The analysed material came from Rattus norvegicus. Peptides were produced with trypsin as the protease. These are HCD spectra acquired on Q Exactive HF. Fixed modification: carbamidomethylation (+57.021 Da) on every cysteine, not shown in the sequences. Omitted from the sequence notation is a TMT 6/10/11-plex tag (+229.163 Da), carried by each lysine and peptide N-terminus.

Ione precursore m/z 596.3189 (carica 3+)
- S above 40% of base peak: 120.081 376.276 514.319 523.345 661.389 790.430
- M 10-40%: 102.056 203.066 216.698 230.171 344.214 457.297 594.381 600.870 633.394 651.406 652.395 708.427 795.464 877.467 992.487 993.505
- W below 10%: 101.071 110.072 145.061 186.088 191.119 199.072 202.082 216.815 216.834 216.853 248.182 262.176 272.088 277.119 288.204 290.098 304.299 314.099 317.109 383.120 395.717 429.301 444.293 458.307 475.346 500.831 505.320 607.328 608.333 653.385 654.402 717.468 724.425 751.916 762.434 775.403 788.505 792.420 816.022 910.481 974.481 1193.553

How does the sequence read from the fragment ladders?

The precursor's neutral mass is 1785.935 Da, given m/z 596.3189 and charge 3+.

Take water plus a proton (19.018) as the start and read the y series from the C-terminus:
y1 376.276: +357.258 = K(+229.16)
y2 523.345: +147.069 = F
y3 594.381: +71.036 = A
y4 651.406: +57.025 = G
y5 708.427: +57.021 = G
y6 795.464: +87.037 = S
y7 910.481: +115.017 = D
Mass difference, last y ion to MH+: 876.46 = a gap (residues unknown)

b ladder (N-terminus first), start = proton (1.007):
b1 344.214: +343.207 = N with the terminal +229.16
b2 457.297: +113.083 = L/I
b3 514.319: +57.022 = G
b4 661.389: +147.070 = F
b5 790.430: +129.041 = E
b6 877.467: +87.037 = S
b7 992.487: +115.020 = D
b ion 1193.553: +201.066 = a gap that may be N + S (this step gives no order)
Last b ion to whole peptide (MH+, less water): 575.38 = a gap (residues unknown)

The peptide in the match is NIGFESDSGGAFK, at 1785.930 Da by calculation. Note that the steps do not separate L from I.

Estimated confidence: firm
Fragment ions: 102.056 immonium E, 120.081 immonium F, 145.061 int SG, 186.088 int GGA, 202.082 int SGG, 203.066 int SD, 230.171 tag ion, 262.176 y2^2, 272.088 int SDS-H2O, 277.119 int FE, 290.098 int SDS, 317.109 int DSGG, 344.214 b1, 376.276 y1, 429.301 a2, 457.297 b2, 514.319 b3, 523.345 y2, 594.381 y3, 633.394 y4-H2O, 651.406 y4, 661.389 b4, 708.427 y5, 762.434 a5, 790.430 b5, 795.464 y6, 877.467 b6, 910.481 y7, 974.481 b7-H2O, 992.487 b7, 1193.553 b10